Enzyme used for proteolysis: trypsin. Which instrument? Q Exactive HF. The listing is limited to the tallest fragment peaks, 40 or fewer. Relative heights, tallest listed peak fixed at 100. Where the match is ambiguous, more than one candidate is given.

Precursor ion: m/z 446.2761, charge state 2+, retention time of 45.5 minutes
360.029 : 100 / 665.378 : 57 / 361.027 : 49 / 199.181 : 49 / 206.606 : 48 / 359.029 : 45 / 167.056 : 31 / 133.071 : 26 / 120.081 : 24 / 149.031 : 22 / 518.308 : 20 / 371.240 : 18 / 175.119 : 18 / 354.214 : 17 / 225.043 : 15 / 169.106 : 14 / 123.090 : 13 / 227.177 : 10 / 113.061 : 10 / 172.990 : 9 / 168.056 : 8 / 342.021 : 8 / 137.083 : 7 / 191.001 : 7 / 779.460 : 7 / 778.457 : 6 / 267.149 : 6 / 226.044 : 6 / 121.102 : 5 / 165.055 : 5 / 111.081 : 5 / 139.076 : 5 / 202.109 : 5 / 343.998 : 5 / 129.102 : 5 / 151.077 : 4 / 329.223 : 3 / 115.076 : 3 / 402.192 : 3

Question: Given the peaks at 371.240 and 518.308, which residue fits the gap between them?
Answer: The difference is 147.068, which corresponds to phenylalanine (F), residue mass 147.068.

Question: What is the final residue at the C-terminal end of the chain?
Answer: R, that is, arginine.

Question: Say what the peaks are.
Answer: 175.119 (y1); 371.240 (y3); 518.308 (y4); 665.378 (y5); 778.457 (y6); 227.177 (b2); 354.214 (y3-NH3); 199.181 (a2); 120.081 (immonium F); 779.460 (y6+i)

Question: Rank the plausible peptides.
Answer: ILFFPVR
Reliability: 99%

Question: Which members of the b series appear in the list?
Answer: b2.

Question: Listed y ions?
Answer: y1, y3, y4, y5 and y6.

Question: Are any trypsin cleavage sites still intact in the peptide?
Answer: There are none.